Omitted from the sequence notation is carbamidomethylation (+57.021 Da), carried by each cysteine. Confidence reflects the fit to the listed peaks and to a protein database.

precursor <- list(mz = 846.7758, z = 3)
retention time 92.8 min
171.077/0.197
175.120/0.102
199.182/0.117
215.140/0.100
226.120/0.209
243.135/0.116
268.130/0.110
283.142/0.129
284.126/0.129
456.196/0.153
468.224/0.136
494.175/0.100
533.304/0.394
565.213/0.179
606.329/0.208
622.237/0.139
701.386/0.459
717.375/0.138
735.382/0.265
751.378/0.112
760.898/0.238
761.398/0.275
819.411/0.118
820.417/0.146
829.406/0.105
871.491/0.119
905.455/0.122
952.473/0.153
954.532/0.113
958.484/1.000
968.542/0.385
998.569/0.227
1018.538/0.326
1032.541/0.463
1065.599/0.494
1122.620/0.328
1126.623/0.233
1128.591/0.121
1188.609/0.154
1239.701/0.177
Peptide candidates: {"GPQGQPGLP(+15.99)GLP(+15.99)GPMGPPGLP(+15.99)GIDGVK": 0.35}
Neutral mass: 2537.306 Da
Peaks accounted for: y11 at 1065.599, y7 at 701.386, y11^2 at 533.304, y10 at 968.542, y12 at 1122.620, b11 at 1018.538, y16^2 M+1 at 761.398, b8 at 735.382, y16^2 at 760.898, internal PQ at 226.120, internal P(+15.99)G at 171.077, b13 at 1188.609, internal P(+15.99)GPMG at 456.196, b8-H2O at 717.375, b5 at 468.224, b3 at 283.142, b10 at 905.455, y24^2 at 1128.591, y9 at 871.491, internal P(+15.99)GP at 268.130

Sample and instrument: This sample is of Homo sapiens origin. Conditions of this sample: material: decellularized lung tissue. Protease used: trypsin. Peptides were fragmented with HCD and the spectra were recorded on Orbitrap Fusion Lumos.